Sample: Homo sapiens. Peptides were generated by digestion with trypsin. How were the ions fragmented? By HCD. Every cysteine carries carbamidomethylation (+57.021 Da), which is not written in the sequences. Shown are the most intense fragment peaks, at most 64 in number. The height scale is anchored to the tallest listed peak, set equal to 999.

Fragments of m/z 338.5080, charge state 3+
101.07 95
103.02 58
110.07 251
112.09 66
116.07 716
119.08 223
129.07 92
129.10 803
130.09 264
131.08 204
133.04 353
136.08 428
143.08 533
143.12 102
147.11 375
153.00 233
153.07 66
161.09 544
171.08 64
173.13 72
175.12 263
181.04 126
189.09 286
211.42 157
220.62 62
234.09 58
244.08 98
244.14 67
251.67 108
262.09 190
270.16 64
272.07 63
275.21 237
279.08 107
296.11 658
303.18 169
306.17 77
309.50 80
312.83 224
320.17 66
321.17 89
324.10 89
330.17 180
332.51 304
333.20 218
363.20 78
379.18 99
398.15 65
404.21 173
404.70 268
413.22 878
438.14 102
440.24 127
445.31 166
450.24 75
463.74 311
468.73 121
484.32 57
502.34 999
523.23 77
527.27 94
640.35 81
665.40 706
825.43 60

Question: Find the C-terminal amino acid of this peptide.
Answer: Lysine, symbol K.

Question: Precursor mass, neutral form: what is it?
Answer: 1012.502 Da, found by subtracting 1.00728 from the m/z and multiplying the difference by 3.

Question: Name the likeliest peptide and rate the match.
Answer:
1. STCYGGIKK: 99%

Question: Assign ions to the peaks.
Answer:
y1+	147.11
y2+	275.21
y4+	445.31
y5+	502.34
y5++	251.67
y6+	665.40
y6++	333.20
y7+	825.43
y7++	413.22
y8++	463.74
y8+++	309.50
b2+	189.09
y1-H2O+	129.10
y1-NH3+	130.09
y7-NH3++	404.70
b2-H2O+	171.08
a2+	161.09
parent-H2O+++	332.51
int. TC-CO	234.09
int. TC-H2O	244.08
int. TC	262.09
int. CY-CO	296.11
int. CY	324.10
int. CYGG	438.14
imm. C(cam)	133.04
imm. Y	136.08